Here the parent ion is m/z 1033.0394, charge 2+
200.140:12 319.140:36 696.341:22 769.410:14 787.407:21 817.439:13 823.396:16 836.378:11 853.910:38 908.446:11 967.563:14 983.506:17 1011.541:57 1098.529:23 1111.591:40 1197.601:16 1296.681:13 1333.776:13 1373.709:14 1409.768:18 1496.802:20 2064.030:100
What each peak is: b3 319.14, b13 2+ 696.34, b7 769.41, y15 2+ 817.44, b16 2+ 853.91, y9 983.51, y10 1098.53, y11 1197.60, y12 1296.68, y13 1409.77, y14 1496.80
Plausible peptides: {"(carb)-AFGLHSLVVDGHDVSELVK": 0.85, "something else": 0.15}
Mods: carbamylation on the N-terminus
Mass error: +0.1 ppm
Intensity explained: 43%
Neutral mass: 2064.064 Da

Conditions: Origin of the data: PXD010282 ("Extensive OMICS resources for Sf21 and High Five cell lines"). Species in the dataset: Spodoptera frugiperda and Trichoplusia ni. Sample details: strain: High Five; material: cells; extract: tryptic peptides, high pH reversed-phase prefractionated; method: MaxQuant Andromeda peak list, HCD FTMS. The digesting enzyme was trypsin. Note that fragments of known charge are reported as if singly charged.